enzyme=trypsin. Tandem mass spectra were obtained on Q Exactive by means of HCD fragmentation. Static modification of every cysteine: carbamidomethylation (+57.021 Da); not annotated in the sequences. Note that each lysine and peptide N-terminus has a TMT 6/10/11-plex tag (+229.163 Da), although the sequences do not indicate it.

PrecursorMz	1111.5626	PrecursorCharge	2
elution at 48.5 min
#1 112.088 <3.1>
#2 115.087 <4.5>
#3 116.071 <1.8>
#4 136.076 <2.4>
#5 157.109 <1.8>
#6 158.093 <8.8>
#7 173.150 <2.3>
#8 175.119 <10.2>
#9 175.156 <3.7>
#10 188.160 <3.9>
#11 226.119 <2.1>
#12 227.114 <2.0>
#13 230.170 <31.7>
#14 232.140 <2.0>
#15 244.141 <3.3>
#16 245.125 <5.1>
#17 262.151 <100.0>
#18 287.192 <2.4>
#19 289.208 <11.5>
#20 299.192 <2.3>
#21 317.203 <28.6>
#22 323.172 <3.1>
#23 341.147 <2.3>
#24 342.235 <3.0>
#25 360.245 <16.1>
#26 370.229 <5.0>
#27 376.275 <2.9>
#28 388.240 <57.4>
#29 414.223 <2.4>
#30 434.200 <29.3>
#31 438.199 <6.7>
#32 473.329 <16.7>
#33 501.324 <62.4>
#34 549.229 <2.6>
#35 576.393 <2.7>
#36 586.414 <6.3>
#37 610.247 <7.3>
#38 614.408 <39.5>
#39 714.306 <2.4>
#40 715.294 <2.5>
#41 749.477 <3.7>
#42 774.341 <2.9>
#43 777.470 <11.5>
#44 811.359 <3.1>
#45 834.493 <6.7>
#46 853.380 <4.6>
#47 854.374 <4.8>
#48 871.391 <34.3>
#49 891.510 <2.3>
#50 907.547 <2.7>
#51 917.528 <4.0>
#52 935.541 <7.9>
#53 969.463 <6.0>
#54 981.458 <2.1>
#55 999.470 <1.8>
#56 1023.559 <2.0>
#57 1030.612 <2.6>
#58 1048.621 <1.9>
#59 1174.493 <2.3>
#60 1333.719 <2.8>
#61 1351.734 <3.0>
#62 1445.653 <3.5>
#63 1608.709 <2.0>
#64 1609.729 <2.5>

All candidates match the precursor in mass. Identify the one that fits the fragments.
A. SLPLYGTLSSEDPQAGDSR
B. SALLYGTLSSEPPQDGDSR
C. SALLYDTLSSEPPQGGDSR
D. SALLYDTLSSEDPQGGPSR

The peptide is SALLYGTLSSEPPQDGDSR (B). For the b and y ions, the match counts are 4 for A, 18 for B, 10 for C and 9 for D.

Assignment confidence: 99%
Ions assigned: 112.088 [immonium R-NH3]; 136.076 [immonium Y]; 157.109 [y1-H2O]; 158.093 [y1-NH3]; 175.119 [y1]; 226.119 [int. PQ]; 230.170 [intact tag]; 244.141 [y2-H2O]; 245.125 [y2-NH3]; 262.151 [y2]; 289.208 [a1]; 317.203 [b1]; 323.172 [int. PPQ]; 341.147 [int. PQD]; 360.245 [a2]; 370.229 [b2-H2O]; 388.240 [b2]; 434.200 [y4]; 438.199 [int. PPQD]; 473.329 [a3]; 501.324 [b3]; 549.229 [y5]; 586.414 [a4]; 610.247 [int. PPQDGD]; 614.408 [b4]; 749.477 [a5]; 774.341 [y7]; 777.470 [b5]; 834.493 [b6]; 853.380 [y8-H2O]; 871.391 [y8]; 907.547 [a7]; 917.528 [b7-H2O]; 935.541 [b7]; 1030.612 [b8-H2O]; 1048.621 [b8]; 1174.493 [y11]; 1333.719 [b11-H2O]; 1351.734 [b11]; 1445.653 [y14]; 1608.709 [y15]